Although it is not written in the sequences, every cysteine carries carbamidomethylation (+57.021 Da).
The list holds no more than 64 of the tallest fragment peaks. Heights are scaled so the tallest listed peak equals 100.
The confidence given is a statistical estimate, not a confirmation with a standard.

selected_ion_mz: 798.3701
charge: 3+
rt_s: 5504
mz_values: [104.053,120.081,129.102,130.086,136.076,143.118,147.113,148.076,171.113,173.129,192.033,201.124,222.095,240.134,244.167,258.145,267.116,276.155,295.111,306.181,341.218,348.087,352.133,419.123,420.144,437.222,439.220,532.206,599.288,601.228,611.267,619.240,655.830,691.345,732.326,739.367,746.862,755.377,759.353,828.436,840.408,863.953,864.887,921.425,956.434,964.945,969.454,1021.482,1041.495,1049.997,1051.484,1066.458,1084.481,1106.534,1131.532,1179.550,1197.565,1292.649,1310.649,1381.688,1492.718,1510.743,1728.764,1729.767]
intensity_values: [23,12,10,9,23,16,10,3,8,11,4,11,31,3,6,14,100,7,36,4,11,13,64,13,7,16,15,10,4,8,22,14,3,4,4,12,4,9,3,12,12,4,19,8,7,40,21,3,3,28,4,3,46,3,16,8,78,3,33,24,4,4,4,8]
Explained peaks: y10 1197.565 | y9 1084.481 | y11 1310.649 | y12 1381.688 | imm. Y 136.076 | imm. M 104.053 | y5 611.267 | y8 969.454 | internal GI-CO 143.118 | y3 439.220 | y2-H2O 258.145 | y6 739.367 | y7 840.408 | internal IS-CO 173.129 | internal IS 201.124 | y1 147.113 | y1-H2O 129.102 | y1-NH3 130.086 | y13++ 755.377 | y10-H2O 1179.550 | internal GI 171.113 | y2 276.155 | y10++ 599.288 | y13-NH3++ 746.862 | y13-NH3 1492.718 | y12++ 691.345 | y11++ 655.830 | y11-H2O 1292.649
Peptide call: [+43.0058]-M[+15.9949]YGISLCQAILDETKGDYEK [99%]
Modified residues: carbamylation on the N-terminus and oxidation on M1; Molecular formula: C102H161N25O37S2; Explained intensity: 46%; Measured neutral mass: 2392.088 Da

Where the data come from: This one is from Homo sapiens. The sample: material: saliva; clinical group: healthy. For digestion, trypsin was used. Fragmentation by HCD.